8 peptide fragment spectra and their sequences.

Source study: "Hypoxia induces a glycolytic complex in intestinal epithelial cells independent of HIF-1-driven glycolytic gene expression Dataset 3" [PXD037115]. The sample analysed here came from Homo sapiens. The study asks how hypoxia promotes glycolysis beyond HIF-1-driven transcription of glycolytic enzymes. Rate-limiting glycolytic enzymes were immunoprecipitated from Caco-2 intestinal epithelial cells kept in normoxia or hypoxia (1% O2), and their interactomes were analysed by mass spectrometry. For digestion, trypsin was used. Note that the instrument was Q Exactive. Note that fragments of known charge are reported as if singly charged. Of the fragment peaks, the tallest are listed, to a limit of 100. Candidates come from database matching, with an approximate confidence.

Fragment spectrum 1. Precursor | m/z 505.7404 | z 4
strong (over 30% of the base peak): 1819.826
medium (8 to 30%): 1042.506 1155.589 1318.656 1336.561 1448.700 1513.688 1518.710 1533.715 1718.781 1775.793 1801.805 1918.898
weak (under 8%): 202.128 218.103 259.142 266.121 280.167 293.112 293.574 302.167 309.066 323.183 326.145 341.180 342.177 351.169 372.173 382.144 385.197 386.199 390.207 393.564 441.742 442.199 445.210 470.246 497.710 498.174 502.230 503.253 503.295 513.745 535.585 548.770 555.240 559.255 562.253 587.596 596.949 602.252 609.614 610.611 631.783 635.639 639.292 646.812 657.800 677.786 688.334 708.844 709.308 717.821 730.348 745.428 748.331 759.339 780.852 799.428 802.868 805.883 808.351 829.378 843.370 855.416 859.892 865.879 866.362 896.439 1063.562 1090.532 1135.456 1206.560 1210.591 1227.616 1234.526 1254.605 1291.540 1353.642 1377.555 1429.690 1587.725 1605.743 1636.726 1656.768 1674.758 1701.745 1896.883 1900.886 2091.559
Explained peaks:
| m/z | ion |
|---|---|
| 441.742 | y7++ |
| 503.295 | y4 |
| 759.339 | b12++ |
| 805.883 | y12++ |
| 1042.506 | y8 |
| 1155.589 | y9 |
| 1318.656 | y10 |
| 1429.690 | y11-H2O |
Putative IDs:
  [-17.0265]-QNIAYEYLC[+57.0215]HLEEAKR (0.90)

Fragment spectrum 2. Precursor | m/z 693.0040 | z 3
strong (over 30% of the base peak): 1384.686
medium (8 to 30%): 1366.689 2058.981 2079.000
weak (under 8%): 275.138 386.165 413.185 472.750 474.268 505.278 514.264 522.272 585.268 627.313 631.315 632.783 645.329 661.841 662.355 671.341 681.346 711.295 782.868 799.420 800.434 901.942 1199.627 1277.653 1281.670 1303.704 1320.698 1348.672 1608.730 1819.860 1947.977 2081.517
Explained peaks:
| m/z | ion |
|---|---|
| 386.165 | b4 |
| 514.264 | b5 |
| 681.346 | y5 |
| 901.942 | y15-NH3++ |
| 1819.860 | y15 |
| 1947.977 | y17 |
Putative IDs:
  EGAQKEGLMLDSHEELYK (0.90)

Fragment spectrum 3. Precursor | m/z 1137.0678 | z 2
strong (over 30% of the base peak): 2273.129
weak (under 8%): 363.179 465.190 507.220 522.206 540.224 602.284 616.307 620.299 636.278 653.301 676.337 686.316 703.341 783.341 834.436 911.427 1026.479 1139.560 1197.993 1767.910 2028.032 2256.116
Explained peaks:
| m/z | ion |
|---|---|
| 363.179 | y3 |
| 507.220 | b5 |
| 602.284 | b6-H2O |
| 620.299 | b6 |
| 636.278 | y6 |
| 703.341 | b7-H2O |
| 783.341 | y7 |
| 834.436 | b8 |
| 911.427 | y8 |
| 1026.479 | y9 |
| 1139.560 | y10 |
| 2028.032 | y18 |
| 2273.129 | precursor |
Putative IDs:
  STGNFLTLTQAIDKFSADGMR (0.99)

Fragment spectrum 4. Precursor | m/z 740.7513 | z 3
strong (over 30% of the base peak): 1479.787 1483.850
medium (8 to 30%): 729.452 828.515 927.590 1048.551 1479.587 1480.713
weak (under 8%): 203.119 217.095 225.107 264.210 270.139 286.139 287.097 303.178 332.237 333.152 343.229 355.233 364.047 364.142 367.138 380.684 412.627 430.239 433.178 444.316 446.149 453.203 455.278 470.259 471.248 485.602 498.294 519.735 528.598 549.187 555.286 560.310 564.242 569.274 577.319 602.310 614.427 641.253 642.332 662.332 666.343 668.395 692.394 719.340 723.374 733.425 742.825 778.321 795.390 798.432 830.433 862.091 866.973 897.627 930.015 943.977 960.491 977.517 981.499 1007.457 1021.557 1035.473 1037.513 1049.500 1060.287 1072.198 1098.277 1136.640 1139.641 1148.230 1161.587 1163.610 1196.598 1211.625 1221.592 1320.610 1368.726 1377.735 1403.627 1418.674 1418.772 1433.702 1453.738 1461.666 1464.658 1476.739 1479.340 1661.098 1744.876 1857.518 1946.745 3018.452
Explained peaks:
| m/z | ion |
|---|---|
| 444.316 | y4 |
| 614.427 | y6 |
| 666.343 | b7-NH3 |
| 729.452 | y7 |
| 828.515 | y8 |
| 830.433 | b8 |
| 927.590 | y9 |
| 960.491 | b9-NH3 |
| 977.517 | b9 |
| 1048.551 | b10 |
Putative IDs:
  IIGINGDFFANMVVDAVLAIK (0.90)

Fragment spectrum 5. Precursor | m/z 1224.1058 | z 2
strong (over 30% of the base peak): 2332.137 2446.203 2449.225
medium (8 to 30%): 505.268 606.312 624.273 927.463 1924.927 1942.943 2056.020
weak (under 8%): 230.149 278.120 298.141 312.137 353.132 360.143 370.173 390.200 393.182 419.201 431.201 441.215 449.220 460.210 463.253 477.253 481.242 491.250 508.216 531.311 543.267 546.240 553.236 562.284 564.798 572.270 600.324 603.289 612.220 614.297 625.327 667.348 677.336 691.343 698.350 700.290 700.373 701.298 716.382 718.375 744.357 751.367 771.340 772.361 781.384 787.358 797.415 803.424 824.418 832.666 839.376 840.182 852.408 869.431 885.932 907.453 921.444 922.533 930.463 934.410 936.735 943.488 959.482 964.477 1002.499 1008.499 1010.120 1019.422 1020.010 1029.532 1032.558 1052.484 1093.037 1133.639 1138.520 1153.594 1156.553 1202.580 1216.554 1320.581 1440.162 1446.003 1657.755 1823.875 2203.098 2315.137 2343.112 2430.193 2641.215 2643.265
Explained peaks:
| m/z | ion |
|---|---|
| 230.149 | b2 |
| 360.143 | int(ETE) |
| 390.200 | int(IFE) |
| 441.215 | b4-NH3 |
| 491.250 | int(TIFE) |
| 505.268 | y4 |
| 572.270 | int(PMLET) |
| 606.312 | y5 |
| 677.336 | b12-H2O++ |
| 700.373 | b6 |
| 772.361 | b14++ |
| 885.932 | b17++ |
| 921.444 | b18++ |
| 930.463 | b8 |
| 943.488 | y10-H2O |
| 1020.010 | b20-NH3++ |
| 1029.532 | b9 |
| 1093.037 | b21-H2O++ |
| 1657.755 | b16 |
| 1823.875 | b18-H2O |
| 1924.927 | b19-H2O |
| 1942.943 | b19 |
| 2056.020 | b20 |
| 2203.098 | b21 |
| 2315.137 | b22-NH3 |
| 2332.137 | b22 |
Putative IDs:
  TKPMLETEVLDNDGGGLATIFEP (0.99)

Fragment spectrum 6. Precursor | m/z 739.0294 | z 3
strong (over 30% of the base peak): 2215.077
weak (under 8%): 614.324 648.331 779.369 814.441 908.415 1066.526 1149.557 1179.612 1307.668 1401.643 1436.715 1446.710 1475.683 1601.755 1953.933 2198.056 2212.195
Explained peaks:
| m/z | ion |
|---|---|
| 614.324 | b6 |
| 648.331 | y5 |
| 779.369 | y6 |
| 814.441 | b8 |
| 908.415 | y7 |
| 1066.526 | b10 |
| 1149.557 | y9 |
| 1179.612 | b11 |
| 1307.668 | b12 |
| 1401.643 | y11 |
| 1436.715 | b13 |
| 1601.755 | y13 |
| 1953.933 | b17 |
| 2215.077 | precursor |
Putative IDs:
  LRGTADVTHDLQEMKEESR (0.90)

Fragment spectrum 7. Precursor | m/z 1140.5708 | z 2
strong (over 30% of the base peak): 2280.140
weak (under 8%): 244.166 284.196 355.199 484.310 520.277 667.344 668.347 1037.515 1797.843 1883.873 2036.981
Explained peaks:
| m/z | ion |
|---|---|
| 244.166 | y2 |
| 284.196 | b3 |
| 355.199 | y3-H2O |
| 484.310 | b5 |
| 520.277 | y4 |
| 667.344 | y5 |
| 1037.515 | y8 |
| 1883.873 | y15 |
| 2036.981 | b17 |
| 2280.140 | precursor |
Putative IDs:
  GLLLSC[+57.0215]IEDKNPC[+57.0215]IFFEPK (0.90)

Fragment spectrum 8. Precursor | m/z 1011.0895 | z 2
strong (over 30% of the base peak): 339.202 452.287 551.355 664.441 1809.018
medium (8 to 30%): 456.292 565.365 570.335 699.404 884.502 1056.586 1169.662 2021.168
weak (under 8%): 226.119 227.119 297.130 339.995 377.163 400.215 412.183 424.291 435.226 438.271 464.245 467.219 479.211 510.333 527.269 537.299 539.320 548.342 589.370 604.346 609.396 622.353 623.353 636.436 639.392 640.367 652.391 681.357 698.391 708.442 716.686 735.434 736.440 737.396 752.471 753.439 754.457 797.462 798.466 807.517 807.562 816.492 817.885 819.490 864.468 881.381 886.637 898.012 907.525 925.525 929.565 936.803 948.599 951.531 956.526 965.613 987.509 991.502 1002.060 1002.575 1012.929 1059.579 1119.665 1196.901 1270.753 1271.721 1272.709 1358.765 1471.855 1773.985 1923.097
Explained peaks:
| m/z | ion |
|---|---|
| 226.119 | int(PQ) |
| 339.202 | int(LPQ) |
| 438.271 | b4 |
| 452.287 | int(LPQL) |
| 456.292 | y4 |
| 539.320 | int(PQLIS) |
| 551.355 | b5 |
| 570.335 | y5 |
| 640.367 | int(PQLIST) |
| 664.441 | b6 |
| 698.391 | y6 |
| 797.462 | y7 |
| 884.502 | y8 |
| 965.613 | b9 |
| 1002.575 | precursor-NH3++ |
| 1056.586 | y10 |
| 1119.665 | b11-H2O |
| 1169.662 | y11 |
| 1809.018 | y17 |
| 2021.168 | precursor |
Putative IDs:
  VLPQLISTITASVQNPALR (0.99)